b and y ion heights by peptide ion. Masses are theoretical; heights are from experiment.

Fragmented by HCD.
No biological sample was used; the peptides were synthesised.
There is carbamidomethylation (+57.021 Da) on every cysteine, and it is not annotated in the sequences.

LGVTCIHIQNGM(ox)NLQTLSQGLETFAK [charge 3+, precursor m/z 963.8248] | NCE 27
• 147.113,7 "y1"
• 171.113,4 "b2"
• 218.150,9 "y2"
• 365.218,9 "y3"
• 371.229,4 "b4"
• 466.266,19 "y4"
• 595.309,13 "y5"
• 597.308,9 "b11++"
• 597.822,6 "y11++"
• 644.344,6 "b6"
• 661.851,6 "y12++"
• 670.826,9 "b12++"
• 718.393,6 "y13++"
• 727.848,50 "b13++"
• 765.414,43 "y7"
• 781.403,15 "b7"
• 784.390,56 "b14++"
• 848.419,22 "b15++"
• 848.932,20 "y15++"
• 877.443,7 "y16++"
• 893.473,20 "y8"
• 894.487,24 "b8"
• 898.943,13 "b16++"
• 934.465,4 "y17++"
• 955.485,15 "b17++"
• 980.505,100 "y9"
• 998.494,6 "y18++"
• 999.001,4 "b18++"
• 1022.545,20 "b9"
• 1091.541,4 "b20++"
• 1093.589,50 "y10"
• 1123.565,6 "y20++"
• 1136.588,11 "b10"
• 1194.636,72 "y11"
• 1212.604,6 "b22++"
• 1310.646,9 "y23++"
• 1322.695,48 "y12"
• 1340.645,9 "b12"
• 1454.688,7 "b13"
• 1567.772,11 "b14"
• 1695.831,4 "b15"

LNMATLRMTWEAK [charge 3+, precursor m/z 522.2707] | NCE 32
• 147.113,34 "y1"
• 218.150,59 "y2"
• 228.134,43 "b2"
• 347.193,7 "y3"
• 359.175,2 "b3"
• 461.234,2 "y7++"
• 517.776,8 "y8++"
• 533.272,7 "y4"
• 568.300,54 "y9++"
• 603.819,58 "y10++"
• 634.320,3 "y5"
• 669.339,100 "y11++"
• 674.331,6 "b11++"
• 709.850,2 "b12++"
• 726.360,91 "y12++"
• 765.360,3 "y6"
• 921.461,5 "y7"
• 1135.593,2 "y9"
• 1206.630,7 "y10"

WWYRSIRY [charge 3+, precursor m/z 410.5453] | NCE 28
• 182.081,4 "y1"
• 338.182,2 "y2"
• 347.703,10 "y5++"
• 429.235,43 "y6++"
• 451.266,2 "y3"
• 522.275,100 "y7++"
• 538.298,4 "y4"

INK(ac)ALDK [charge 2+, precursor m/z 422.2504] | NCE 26
• 147.113,9 "y1"
• 228.134,10 "b2"
• 262.140,11 "y2"
• 365.708,7 "y6++"
• 375.224,9 "y3"
• 398.240,8 "b3"
• 446.261,21 "y4"
• 469.277,5 "b4"
• 616.366,42 "y5"
• 730.409,100 "y6"

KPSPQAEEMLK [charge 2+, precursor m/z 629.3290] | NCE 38
• 147.113,100 "y1"
• 226.155,73 "b2"
• 260.197,47 "y2"
• 305.171,4 "b6++"
• 313.187,15 "b3"
• 369.693,2 "b7++"
• 391.237,22 "y3"
• 434.214,6 "b8++"
• 473.239,67 "y8++"
• 516.755,8 "y9++"
• 520.280,27 "y4"
• 538.298,8 "b5"
• 565.282,7 "y10++"
• 609.336,13 "b6"
• 649.323,20 "y5"
• 720.360,51 "y6"
• 738.378,21 "b7"
• 848.418,19 "y7"
• 867.421,68 "b8"
• 945.471,91 "y8"
• 998.461,62 "b9"
• 1032.503,56 "y9"
• 1111.545,15 "b10"
• 1129.556,52 "y10"

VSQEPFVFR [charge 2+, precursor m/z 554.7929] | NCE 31
• 175.119,5 "y1"
• 187.108,8 "b2"
• 315.166,4 "b3"
• 322.187,9 "y2"
• 333.192,15 "y5++"
• 421.256,5 "y3"
• 444.209,5 "b4"
• 568.324,5 "y4"
• 665.377,100 "y5"
• 794.420,30 "y6"
• 922.478,16 "y7"
• 1009.510,18 "y8"

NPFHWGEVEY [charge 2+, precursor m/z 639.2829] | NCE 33
• 182.081,100 "y1"
• 212.103,5 "b2"
• 311.124,7 "y2"
• 359.171,7 "b3"
• 410.192,7 "y3"
• 434.690,20 "b7++"
• 484.225,5 "b8++"
• 496.230,32 "b4"
• 548.746,2 "b9++"
• 682.310,20 "b5"
• 739.331,14 "b6"
• 868.374,91 "b7"
• 919.394,3 "y7"
• 967.442,49 "b8"
• 1096.485,24 "b9"

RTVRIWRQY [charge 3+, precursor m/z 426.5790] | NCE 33
• 182.081,92 "y1"
• 257.166,53 "b4++"
• 258.156,20 "b2"
• 310.140,8 "y2"
• 313.708,10 "b5++"
• 357.224,100 "b3"
• 406.748,43 "b6++"
• 466.241,26 "y3"
• 484.799,47 "b7++"
• 510.791,21 "y7++"
• 561.314,78 "y8++"
• 652.320,67 "y4"
• 765.404,43 "y5"
• 812.489,8 "b6"

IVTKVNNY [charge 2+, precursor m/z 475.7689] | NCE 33
• 182.081,58 "y1"
• 213.160,43 "b2"
• 296.124,12 "y2"
• 314.207,3 "b3"
• 410.167,14 "y3"
• 509.235,8 "y4"
• 541.371,6 "b5"
• 637.330,10 "y5"
• 655.414,7 "b6"
• 738.378,100 "y6"
• 769.457,7 "b7"
• 837.446,28 "y7"

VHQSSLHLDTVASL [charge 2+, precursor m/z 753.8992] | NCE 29
• 110.071,8 "immonium H"
• 132.102,13 "y1"
• 219.134,29 "y2"
• 237.135,82 "b2"
• 290.171,9 "y3"
• 365.193,19 "b3"
• 395.204,10 "b7++"
• 451.746,5 "b8++"
• 452.225,5 "b4"
• 509.259,25 "b9++"
• 559.783,100 "b10++"
• 609.317,35 "b11++"
• 635.836,13 "y12++"
• 644.836,64 "b12++"
• 652.341,12 "b6"
• 688.352,28 "b13++"
• 704.365,10 "y13++"
• 789.400,16 "b7"
• 902.484,15 "b8"
• 1017.511,8 "b9"
• 1118.559,27 "b10"
• 1142.605,7 "y11"
• 1217.627,11 "b11"
• 1270.664,12 "y12"
• 1288.664,12 "b12"

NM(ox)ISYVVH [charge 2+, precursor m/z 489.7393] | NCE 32
• 156.077,100 "y1"
• 255.145,46 "y2"
• 262.086,67 "b2"
• 354.214,15 "y3"
• 375.170,9 "b3"
• 462.202,1 "b4"
• 517.277,17 "y4"
• 604.309,58 "y5"
• 717.393,28 "y6"

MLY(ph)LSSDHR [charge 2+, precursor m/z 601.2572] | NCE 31
• 175.119,21 "y1"
• 245.132,30 "b2"
• 312.178,78 "y2"
• 427.205,2 "y3"
• 479.195,14 "y7++"
• 488.161,55 "b3"
• 514.237,10 "y4"
• 535.737,33 "y8++"
• 601.246,100 "b4"
• 688.278,2 "b5"
• 714.353,43 "y6"
• 957.383,61 "y7"
• 1070.467,12 "y8"

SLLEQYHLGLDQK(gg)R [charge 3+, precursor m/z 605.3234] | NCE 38
• 175.119,12 "y1"
• 201.123,31 "b2"
• 314.207,3 "b3"
• 417.257,6 "y2"
• 540.799,21 "y8++"
• 545.315,34 "y3"
• 622.331,5 "y9++"
• 660.342,17 "y4"
• 686.360,2 "y10++"
• 750.881,9 "y11++"
• 773.426,14 "y5"
• 807.423,11 "y12++"
• 830.448,100 "y6"
• 943.532,71 "y7"
• 1080.591,30 "y8"
• 1243.654,11 "y9"
• 1371.713,3 "y10"

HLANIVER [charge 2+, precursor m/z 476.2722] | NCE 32
• 175.119,14 "y1"
• 251.150,39 "b2"
• 322.187,2 "b3"
• 403.230,3 "y3"
• 436.230,2 "b4"
• 516.314,4 "y4"
• 549.314,4 "b5"
• 630.357,13 "y5"
• 648.383,1 "b6"
• 701.394,100 "y6"
• 777.425,1 "b7"
• 814.478,53 "y7"